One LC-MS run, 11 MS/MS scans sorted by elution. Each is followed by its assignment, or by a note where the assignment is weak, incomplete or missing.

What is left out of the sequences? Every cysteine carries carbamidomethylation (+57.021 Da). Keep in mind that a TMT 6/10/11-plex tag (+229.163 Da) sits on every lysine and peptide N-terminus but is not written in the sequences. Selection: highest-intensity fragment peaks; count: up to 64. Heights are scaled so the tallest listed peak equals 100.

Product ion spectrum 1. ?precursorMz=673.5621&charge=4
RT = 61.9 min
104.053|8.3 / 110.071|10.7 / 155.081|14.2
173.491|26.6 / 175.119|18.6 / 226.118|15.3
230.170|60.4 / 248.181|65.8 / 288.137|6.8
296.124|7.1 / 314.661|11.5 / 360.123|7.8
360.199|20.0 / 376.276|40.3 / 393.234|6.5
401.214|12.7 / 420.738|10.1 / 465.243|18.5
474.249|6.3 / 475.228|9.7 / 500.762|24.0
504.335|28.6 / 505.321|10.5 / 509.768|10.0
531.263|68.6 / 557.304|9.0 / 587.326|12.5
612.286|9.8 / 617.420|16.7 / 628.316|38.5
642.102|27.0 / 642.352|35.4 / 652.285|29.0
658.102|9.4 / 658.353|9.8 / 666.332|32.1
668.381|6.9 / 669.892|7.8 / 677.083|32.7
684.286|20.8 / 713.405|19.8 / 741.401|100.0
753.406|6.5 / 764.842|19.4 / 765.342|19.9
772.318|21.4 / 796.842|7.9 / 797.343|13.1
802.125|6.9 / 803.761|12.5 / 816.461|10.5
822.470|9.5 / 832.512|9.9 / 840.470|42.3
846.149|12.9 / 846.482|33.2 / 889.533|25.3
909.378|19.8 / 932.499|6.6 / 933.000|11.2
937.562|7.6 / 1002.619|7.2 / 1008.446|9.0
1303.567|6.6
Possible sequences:
#1 DADPLVMGAPGAPM(+15.99)DVHCHDANR | firm
Peaks accounted for: 104.05 (imm(M)), 110.07 (imm(H)), 175.12 (y1), 226.12 (internal GAP), 230.17 (intact tag), 288.14 (internal VMG), 360.12 (internal PM(+15.99)D), 360.20 (y3), 475.23 (y4), 531.26 (b3), 612.29 (y5), 628.32 (b4), 652.29 (y11-CH4SO++), 684.29 (y11++), 713.41 (a5), 741.40 (b5), 764.84 (y14-CH4SO++), 765.34 (y14-CH4SO++ isotope), 772.32 (y6), 796.84 (y14++), 797.34 (y14++ isotope), 840.47 (b6), 909.38 (y7), 1008.45 (y8), 1303.57 (y11-CH4SO)

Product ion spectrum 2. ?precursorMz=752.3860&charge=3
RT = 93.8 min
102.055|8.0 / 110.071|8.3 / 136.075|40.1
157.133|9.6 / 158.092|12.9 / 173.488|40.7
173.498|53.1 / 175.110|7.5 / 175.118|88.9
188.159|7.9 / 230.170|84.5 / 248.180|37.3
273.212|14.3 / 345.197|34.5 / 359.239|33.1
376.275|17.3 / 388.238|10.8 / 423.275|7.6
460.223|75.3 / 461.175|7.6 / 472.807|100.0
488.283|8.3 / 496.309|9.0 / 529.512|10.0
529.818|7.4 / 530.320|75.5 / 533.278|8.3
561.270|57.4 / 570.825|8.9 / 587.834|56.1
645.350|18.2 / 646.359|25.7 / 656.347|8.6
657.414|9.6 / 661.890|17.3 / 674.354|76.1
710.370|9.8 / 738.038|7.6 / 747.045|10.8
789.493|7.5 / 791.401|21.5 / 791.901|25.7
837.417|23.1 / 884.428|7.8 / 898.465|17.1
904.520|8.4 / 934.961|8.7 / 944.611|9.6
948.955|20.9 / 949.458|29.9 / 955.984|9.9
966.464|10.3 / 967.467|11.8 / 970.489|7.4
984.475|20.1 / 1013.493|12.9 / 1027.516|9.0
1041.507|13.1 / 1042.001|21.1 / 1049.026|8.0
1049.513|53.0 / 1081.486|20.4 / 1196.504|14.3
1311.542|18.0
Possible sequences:
#1 DDTIYEDDDVKEAIR | firm
Peaks accounted for: 102.06 (imm(E)), 136.08 (imm(Y)), 158.09 (y1-NH3), 175.12 (y1), 230.17 (intact tag), 345.20 (b1), 359.24 (y3), 423.28 (y5++), 460.22 (b2), 472.81 (y6++), 488.28 (y4), 530.32 (y7++), 533.28 (a3), 561.27 (b3), 587.83 (y8++), 645.35 (y9++), 646.36 (a4), 656.35 (b4-H2O), 657.41 (internal VKEA), 674.35 (b4), 791.40 (y11++), 791.90 (y11++ isotope), 837.42 (b5), 884.43 (b11++), 898.47 (y13++), 944.61 (y6), 948.96 (b12++), 949.46 (b12++ isotope), 955.98 (y14++), 966.46 (b6), 967.47 (b6 isotope), 984.48 (b13++), 1081.49 (b7), 1196.50 (b8), 1311.54 (b9)

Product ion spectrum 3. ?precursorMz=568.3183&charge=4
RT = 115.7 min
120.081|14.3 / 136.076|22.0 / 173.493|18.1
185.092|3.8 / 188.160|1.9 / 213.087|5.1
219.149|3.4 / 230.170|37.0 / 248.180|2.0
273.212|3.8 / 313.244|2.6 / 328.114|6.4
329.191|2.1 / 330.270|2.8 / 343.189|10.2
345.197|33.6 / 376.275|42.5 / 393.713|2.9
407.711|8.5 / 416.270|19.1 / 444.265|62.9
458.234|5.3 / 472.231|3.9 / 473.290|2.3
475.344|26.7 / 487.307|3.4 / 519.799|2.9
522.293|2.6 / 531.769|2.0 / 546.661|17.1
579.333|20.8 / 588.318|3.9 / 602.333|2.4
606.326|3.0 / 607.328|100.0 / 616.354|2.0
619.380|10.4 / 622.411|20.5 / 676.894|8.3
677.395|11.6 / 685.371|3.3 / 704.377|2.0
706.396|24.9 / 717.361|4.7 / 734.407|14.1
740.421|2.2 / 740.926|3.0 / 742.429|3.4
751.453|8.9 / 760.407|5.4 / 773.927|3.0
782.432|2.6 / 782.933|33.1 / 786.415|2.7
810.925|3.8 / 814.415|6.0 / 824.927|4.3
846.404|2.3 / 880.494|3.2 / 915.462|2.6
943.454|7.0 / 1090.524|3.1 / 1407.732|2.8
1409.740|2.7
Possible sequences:
#1 DVYVPDDKEEFVK | firm
Peaks accounted for: 120.08 (imm(F)), 136.08 (imm(Y)), 185.09 (internal PD-CO), 213.09 (internal PD), 230.17 (intact tag), 328.11 (internal PDD), 345.20 (b1), 376.28 (y1), 416.27 (a2), 444.27 (b2), 473.29 (internal DK), 475.34 (y2), 487.31 (internal KE), 522.29 (y9+++), 579.33 (a3), 588.32 (internal DDK), 602.33 (internal DKE), 607.33 (b3), 616.35 (internal KEE), 619.38 (y6++), 622.41 (y3), 676.89 (y7++), 677.40 (y7++ isotope), 685.37 (internal PDDK), 706.40 (b4), 717.36 (internal DDKE), 734.41 (y8++), 751.45 (y4), 760.41 (b9++), 773.93 (y9-H2O++), 782.93 (y9++), 814.42 (internal PDDKE), 824.93 (b10++), 880.49 (y5), 943.45 (internal PDDKEE)

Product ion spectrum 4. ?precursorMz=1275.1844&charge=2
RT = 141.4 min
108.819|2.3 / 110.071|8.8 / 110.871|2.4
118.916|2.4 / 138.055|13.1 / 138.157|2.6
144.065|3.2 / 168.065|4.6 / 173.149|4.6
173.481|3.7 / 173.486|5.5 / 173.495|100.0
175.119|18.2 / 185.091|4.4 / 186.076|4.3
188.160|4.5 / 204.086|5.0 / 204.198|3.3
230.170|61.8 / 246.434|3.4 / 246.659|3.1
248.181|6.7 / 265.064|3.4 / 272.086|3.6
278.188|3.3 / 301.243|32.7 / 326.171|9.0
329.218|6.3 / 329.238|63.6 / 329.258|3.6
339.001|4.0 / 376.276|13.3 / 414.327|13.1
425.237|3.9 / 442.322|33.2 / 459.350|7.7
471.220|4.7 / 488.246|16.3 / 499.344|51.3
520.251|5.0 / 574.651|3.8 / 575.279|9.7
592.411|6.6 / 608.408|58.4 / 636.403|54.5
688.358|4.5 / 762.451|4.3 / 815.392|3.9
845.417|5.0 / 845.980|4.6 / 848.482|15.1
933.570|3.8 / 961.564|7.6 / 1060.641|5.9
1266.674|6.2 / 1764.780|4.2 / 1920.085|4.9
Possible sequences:
#1 VIGHPDIVINNAAGNFISPSER | firm
Peaks accounted for: 110.07 (imm(H)), 175.12 (y1), 185.09 (internal SP), 230.17 (intact tag), 301.24 (a1), 326.17 (internal PDI), 329.24 (b1), 414.33 (a2), 425.24 (internal PDIV), 442.32 (b2), 471.22 (y4-NH3), 488.25 (y4), 499.34 (b3), 575.28 (y5), 608.41 (a4), 636.40 (b4), 688.36 (y6), 848.48 (b6), 933.57 (a7), 961.56 (b7), 1060.64 (b8), 1266.67 (parent-NH3++)

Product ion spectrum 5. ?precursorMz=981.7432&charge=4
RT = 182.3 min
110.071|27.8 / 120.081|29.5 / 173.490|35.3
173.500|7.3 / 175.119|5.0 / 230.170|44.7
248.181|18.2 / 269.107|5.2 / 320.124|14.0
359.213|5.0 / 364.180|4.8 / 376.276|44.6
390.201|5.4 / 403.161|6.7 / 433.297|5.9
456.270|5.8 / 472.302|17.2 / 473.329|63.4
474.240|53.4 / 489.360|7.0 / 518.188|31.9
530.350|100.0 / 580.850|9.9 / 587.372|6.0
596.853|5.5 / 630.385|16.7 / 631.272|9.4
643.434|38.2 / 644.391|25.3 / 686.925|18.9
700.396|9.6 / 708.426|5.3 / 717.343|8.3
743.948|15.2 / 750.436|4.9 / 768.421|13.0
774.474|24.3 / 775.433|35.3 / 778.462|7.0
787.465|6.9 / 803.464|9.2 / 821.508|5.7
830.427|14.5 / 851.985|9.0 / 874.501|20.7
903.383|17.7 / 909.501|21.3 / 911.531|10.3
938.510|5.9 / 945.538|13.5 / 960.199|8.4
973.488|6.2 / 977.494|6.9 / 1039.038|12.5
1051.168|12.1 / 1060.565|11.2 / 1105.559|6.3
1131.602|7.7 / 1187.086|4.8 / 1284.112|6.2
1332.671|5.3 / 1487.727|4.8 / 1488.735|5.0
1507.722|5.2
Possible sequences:
#1 TETIKEVINSEDGSDCGGTDVEFAHMLPGK | firm
Peaks accounted for: 110.07 (imm(H)), 120.08 (imm(F)), 230.17 (intact tag), 269.11 (internal HM), 376.28 (y1), 433.30 (y2), 456.27 (y6++), 530.35 (y3), 580.85 (b6++), 630.39 (b7++), 643.43 (y4), 686.93 (b8++), 743.95 (b9++), 774.47 (y5), 778.46 (b10-H2O++), 787.47 (b10++), 851.99 (b11++), 909.50 (b12++), 911.53 (y6), 977.49 (parent-NH3++++), 1039.04 (b15++), 1284.11 (b20++)

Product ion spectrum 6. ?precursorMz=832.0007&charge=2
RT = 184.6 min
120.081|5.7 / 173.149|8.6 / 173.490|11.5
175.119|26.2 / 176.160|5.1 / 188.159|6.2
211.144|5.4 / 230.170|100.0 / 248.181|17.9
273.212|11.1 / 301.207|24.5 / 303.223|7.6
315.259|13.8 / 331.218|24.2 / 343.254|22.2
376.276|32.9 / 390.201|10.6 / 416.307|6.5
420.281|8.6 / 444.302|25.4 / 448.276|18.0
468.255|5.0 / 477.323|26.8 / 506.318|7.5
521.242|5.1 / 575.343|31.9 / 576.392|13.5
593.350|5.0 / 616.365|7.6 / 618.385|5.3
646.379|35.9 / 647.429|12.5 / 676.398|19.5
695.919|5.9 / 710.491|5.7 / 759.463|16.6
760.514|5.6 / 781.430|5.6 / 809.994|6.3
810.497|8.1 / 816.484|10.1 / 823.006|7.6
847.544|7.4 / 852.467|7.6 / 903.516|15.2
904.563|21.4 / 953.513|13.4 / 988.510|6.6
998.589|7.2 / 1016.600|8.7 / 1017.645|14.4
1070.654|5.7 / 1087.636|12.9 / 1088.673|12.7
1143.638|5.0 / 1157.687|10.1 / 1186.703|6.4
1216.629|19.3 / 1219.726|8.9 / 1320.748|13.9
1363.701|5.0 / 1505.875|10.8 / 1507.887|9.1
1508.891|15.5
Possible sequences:
#1 LYSTSATPLVLLR | firm
Peaks accounted for: 175.12 (y1), 230.17 (intact tag), 315.26 (a1), 343.25 (b1), 506.32 (b2), 575.34 (b3-H2O), 593.35 (b3), 710.49 (y6), 781.43 (b5), 823.01 (parent-H2O++), 852.47 (b6), 953.51 (b7), 1070.65 (y10), 1157.69 (y11), 1320.75 (y12)
Likely co-fragmented peptide: TLMALGSLAVTK/2 at m/z 832.01, with 376.28 (y1), 444.30 (b2), 477.32 (y2), 576.39 (y3), 646.38 (b4), 647.43 (y4), 759.46 (b5), 760.51 (y5), 816.48 (b6), 847.54 (y6), 903.52 (b7), 904.56 (y7), 1016.60 (b8), 1017.65 (y8), 1087.64 (b9), 1186.70 (b10), 1219.73 (y10)

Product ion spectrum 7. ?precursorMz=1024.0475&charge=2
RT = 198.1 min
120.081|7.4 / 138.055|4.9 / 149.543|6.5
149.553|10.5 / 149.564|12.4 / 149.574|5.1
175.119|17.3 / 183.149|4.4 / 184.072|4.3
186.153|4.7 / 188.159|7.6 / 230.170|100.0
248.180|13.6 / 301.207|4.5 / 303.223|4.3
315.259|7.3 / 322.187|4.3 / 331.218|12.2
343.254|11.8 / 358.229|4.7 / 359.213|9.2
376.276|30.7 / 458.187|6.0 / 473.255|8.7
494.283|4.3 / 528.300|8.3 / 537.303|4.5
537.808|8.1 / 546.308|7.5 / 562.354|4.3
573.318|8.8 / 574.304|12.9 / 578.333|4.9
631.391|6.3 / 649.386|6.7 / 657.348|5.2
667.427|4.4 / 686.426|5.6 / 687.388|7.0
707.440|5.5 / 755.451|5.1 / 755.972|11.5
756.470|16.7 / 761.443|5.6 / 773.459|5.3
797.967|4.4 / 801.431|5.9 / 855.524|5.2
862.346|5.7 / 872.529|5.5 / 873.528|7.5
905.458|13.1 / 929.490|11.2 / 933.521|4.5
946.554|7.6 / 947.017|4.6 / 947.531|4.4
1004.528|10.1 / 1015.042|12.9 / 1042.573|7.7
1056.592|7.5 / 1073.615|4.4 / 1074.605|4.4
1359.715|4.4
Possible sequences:
#1 TYYMSGGLQSVPIVFR | good
Peaks accounted for: 120.08 (imm(F)), 175.12 (y1), 230.17 (intact tag), 303.22 (a1), 322.19 (y2), 331.22 (b1), 494.28 (b2), 578.33 (y11-NH3++), 631.39 (y5), 657.35 (b3), 1015.04 (parent-H2O++)
Likely co-fragmented peptide: ENTLNQLVGAAFGAAGQR/2 at m/z 1023.55, with 473.26 (b2), 574.30 (b3), 687.39 (b4), 801.43 (b5), 905.46 (y10), 929.49 (b6), 1004.53 (y11), 1042.57 (b7), 1359.72 (y14)

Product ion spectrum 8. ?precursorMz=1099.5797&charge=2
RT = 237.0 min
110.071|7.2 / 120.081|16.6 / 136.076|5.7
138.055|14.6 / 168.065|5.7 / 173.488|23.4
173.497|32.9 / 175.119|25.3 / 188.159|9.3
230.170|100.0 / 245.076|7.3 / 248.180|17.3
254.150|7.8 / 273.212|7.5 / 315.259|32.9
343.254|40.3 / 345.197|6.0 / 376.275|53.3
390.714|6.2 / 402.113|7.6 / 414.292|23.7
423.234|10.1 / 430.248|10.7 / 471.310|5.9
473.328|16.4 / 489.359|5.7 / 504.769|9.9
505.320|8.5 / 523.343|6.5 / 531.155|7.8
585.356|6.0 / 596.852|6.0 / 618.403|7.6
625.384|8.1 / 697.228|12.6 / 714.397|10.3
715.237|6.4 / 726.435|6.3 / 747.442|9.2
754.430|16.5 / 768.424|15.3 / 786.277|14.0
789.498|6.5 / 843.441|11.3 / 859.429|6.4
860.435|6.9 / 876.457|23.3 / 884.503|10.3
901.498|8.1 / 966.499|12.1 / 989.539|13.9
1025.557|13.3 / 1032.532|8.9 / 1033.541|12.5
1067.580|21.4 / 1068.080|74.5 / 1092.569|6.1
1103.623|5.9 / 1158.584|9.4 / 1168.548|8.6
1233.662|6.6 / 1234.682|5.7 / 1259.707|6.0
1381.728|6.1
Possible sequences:
#1 LAM(+15.99)QEFMILPVGAETFR | fair
#2 LAMQEFM(+15.99)ILPVGAETFR | speculative
Peaks accounted for (best match): 120.08 (imm(F)), 175.12 (y1), 230.17 (intact tag), 254.15 (internal PVG), 315.26 (a1), 343.25 (b1), 414.29 (b2), 423.23 (y3), 625.38 (b4-CH4SO), 754.43 (b5-CH4SO), 859.43 (y8-NH3), 860.44 (y8-NH3 isotope), 876.46 (y8), 901.50 (b6-CH4SO), 989.54 (y9), 1032.53 (b7-CH4SO), 1067.58 (parent-CH4SO++), 1233.66 (y11)

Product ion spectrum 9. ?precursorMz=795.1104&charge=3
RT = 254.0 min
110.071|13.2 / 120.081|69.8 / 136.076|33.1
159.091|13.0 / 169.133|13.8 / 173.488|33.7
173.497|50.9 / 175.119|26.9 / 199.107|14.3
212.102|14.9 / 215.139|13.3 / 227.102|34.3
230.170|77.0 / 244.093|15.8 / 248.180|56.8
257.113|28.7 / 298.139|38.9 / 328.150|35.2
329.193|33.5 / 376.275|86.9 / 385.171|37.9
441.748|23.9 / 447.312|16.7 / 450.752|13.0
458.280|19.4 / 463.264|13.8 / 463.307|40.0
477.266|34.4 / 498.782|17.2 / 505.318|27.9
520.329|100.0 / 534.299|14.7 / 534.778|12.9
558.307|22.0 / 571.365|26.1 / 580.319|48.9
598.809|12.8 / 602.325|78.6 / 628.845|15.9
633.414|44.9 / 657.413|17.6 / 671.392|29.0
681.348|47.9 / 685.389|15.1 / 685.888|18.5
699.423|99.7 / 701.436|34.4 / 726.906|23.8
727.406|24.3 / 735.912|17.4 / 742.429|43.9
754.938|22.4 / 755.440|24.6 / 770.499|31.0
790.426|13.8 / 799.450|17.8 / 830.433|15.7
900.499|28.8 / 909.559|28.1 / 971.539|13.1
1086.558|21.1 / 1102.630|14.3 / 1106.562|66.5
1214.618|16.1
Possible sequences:
#1 QAELAGTADQFILYLGSK | firm
Peaks accounted for: 120.08 (imm(F)), 136.08 (imm(Y)), 230.17 (intact tag), 376.28 (y1), 463.31 (y2), 520.33 (y3), 558.31 (b3), 633.41 (y4), 671.39 (b4), 742.43 (b5), 799.45 (b6), 900.50 (b7), 909.56 (y6), 971.54 (b8), 1086.56 (b9), 1214.62 (b10)

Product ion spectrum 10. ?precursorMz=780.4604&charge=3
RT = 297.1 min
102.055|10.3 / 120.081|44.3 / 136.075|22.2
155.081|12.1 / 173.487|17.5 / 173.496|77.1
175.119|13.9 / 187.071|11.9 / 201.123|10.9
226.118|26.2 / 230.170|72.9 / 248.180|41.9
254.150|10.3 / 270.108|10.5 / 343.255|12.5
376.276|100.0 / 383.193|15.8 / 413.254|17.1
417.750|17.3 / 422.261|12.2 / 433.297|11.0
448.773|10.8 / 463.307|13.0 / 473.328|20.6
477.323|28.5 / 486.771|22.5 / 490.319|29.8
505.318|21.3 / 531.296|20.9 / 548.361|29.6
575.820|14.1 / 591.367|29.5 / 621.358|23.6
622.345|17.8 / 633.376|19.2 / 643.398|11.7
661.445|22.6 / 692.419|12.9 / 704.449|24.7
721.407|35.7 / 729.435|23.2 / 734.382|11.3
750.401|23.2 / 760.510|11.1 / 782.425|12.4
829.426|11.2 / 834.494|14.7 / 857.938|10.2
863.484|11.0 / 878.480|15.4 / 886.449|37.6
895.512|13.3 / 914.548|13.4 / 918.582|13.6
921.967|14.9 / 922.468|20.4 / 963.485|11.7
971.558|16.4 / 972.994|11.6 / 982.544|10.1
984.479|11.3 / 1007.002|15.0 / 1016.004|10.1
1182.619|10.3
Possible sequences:
#1 YSAAVLSSAAATVSAVLATK | good
Peaks accounted for: 136.08 (imm(Y)), 230.17 (intact tag), 376.28 (y1), 477.32 (y2), 548.36 (y3), 622.35 (b4), 661.45 (y4), 721.41 (b5), 760.51 (y5), 834.49 (b6), 918.58 (y7)

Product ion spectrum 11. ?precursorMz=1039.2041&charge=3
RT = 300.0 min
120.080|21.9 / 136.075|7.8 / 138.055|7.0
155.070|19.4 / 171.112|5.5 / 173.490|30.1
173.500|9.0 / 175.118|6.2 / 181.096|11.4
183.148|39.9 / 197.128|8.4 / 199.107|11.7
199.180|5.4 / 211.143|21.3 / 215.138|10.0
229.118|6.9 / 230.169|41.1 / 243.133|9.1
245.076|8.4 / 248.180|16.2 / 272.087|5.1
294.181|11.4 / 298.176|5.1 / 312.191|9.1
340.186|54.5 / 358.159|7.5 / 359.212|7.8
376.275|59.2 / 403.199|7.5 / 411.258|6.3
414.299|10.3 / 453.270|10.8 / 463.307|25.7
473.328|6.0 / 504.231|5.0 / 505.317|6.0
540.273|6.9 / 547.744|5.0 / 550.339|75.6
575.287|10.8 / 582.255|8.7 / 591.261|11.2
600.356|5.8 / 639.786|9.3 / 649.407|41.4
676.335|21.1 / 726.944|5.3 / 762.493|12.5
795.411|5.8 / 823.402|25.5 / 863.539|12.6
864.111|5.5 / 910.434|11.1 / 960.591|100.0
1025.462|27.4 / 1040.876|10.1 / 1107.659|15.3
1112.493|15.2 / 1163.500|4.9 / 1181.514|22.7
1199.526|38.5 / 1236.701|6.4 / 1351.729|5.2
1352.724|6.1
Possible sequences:
#1 ESETFSDSSPIEIIDEFPTLVSSK | firm
Peaks accounted for: 120.08 (imm(F)), 171.11 (internal PT-CO), 181.10 (internal PT-H2O), 183.15 (internal PI-CO), 197.13 (internal TL-H2O), 199.11 (internal PT), 211.14 (internal PI), 215.14 (internal TL), 229.12 (internal ID), 230.17 (intact tag), 243.13 (internal IE), 245.08 (internal DE), 294.18 (internal PTL-H2O), 298.18 (internal SPI), 312.19 (internal PTL), 340.19 (internal PIE), 358.16 (internal IDE), 359.21 (b1), 376.28 (y1), 411.26 (internal PTLV), 453.27 (internal PIEI), 463.31 (y2), 550.34 (y3), 575.29 (b3), 649.41 (y4), 676.34 (b4), 762.49 (y5), 795.41 (a5), 823.40 (b5), 863.54 (y6), 910.43 (b6), 960.59 (y7), 1025.46 (b7), 1107.66 (y8), 1112.49 (b8), 1181.51 (b9-H2O), 1199.53 (b9), 1236.70 (y9), 1351.73 (y10), 1352.72 (y10 isotope)

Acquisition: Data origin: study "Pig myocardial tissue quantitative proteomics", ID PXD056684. Sample organism: Sus scrofa domesticus. The study asks how low cumulative doses of doxorubicin affect the myocardium of pigs with pre-existing left ventricular pressure overload from aortic banding. Sixteen pigs were split into control, doxorubicin, banding and banding plus doxorubicin groups, and the heart tissue was analysed by TMT10plex quantitative proteomics, with groups mixed within each multiplex run. Conditions of this sample: strain: Large White; material: myocardial tissue. Digestion enzyme: trypsin. Which instrument and fragmentation? Orbitrap Fusion and HCD.